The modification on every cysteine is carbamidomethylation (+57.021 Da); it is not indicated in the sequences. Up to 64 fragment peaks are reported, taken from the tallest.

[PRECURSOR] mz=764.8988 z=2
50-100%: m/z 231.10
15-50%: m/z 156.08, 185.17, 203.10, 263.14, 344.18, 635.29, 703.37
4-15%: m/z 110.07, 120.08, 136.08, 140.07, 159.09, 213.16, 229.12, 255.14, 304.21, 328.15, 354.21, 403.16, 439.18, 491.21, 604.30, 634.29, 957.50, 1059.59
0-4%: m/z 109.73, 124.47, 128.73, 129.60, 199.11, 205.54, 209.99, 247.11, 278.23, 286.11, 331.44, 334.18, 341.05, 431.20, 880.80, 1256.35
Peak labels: y1 +H (156.08), y2 +V (255.14), y3 +V (354.21), y8 (957.50), b2 +TE (231.10), b3 +L (344.18), a2 (203.10), int LV-CO (185.17), int PT (199.11), int LV (213.16), int VE (229.12), int EPT (328.15), int PTEY (491.21), int PTEYL (604.30), int PTEYLV (703.37), imm H (110.07), imm Y (136.08)
Peptide call: TELVEPTEYLVVH
Estimated confidence: confident
Mass error: +0.6 ppm
Explained intensity: 67%
Protein match: Aminopeptidase N (ANPEP, P15144)
Location: 153-165
Peptide ends: one end was not made by the enzyme
Order not shown by the fragments: T1-E2, V4-E5, P6-L10

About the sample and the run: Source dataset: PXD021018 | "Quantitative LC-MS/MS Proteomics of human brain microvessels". Sample organism: Homo sapiens. Sample conditions: material: brain microvessels; extract: tryptic peptides (FASP). The digesting enzyme was trypsin. MS2 spectra: HCD, acquired on Q Exactive HF.